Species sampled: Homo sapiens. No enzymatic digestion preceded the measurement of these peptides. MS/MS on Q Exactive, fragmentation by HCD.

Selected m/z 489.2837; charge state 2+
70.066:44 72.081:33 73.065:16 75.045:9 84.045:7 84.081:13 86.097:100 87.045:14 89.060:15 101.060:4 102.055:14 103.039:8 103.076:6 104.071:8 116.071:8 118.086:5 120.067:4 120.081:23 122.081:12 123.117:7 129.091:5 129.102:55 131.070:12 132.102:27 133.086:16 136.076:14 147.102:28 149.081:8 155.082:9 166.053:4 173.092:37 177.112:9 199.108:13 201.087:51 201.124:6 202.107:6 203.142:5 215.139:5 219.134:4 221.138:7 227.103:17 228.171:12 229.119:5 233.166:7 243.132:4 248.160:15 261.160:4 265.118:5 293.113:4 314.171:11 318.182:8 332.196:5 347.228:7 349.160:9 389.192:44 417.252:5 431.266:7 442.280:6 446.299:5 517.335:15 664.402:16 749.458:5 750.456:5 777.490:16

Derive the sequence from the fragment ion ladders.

From precursor m/z 489.2837 and charge 2+, the neutral mass comes to 976.553 Da.

y series, read from the C-terminus, beginning at water plus a proton (19.018):
y1 120.067: +101.049 = T
y2 248.160: +128.093 = K
y3 347.228: +99.068 = V
y4 446.299: +99.071 = V
y5 517.335: +71.036 = A
y6 664.402: +147.067 = F
y7 777.490: +113.088 = L/I
Gap from the last y ion to MH+: 200.07 = perhaps A + E, or C + P (order unknown)

From the N-terminus, the b series, with one proton (1.007) as its origin:
b2 201.087: +200.080 = perhaps A + E, or C + P (order unknown)
b3 314.171: +113.084 = L/I

That gives (200.080 Da)LFAVVKT; these steps do not settle the rest. L is written for L/I.

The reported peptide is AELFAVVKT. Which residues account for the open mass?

AE weighs 200.080, for the gap of 200.080.
The whole peptide comes to 976.559 Da, against 976.553 measured.

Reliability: probable, 90%
Annotation:
| m/z | ion |
|---|---|
| 120.067 | y1 |
| 248.160 | y2 |
| 347.228 | y3 |
| 446.299 | y4 |
| 517.335 | y5 |
| 664.402 | y6 |
| 777.490 | y7 |
| 201.087 | b2 |
| 314.171 | b3 |
| 102.055 | y1-18 |
| 215.139 | y4-17(2+) |
| 173.092 | a2 |
| 318.182 | internal FAV |
| 332.196 | internal LFA |
| 417.252 | internal FAVV |
| 431.266 | internal LFAV |
| 72.081 | imm. V |
| 84.045 | imm. E-18 |
| 84.081 | imm. K-17 |
| 86.097 | imm. L/I |
| 120.081 | imm. F |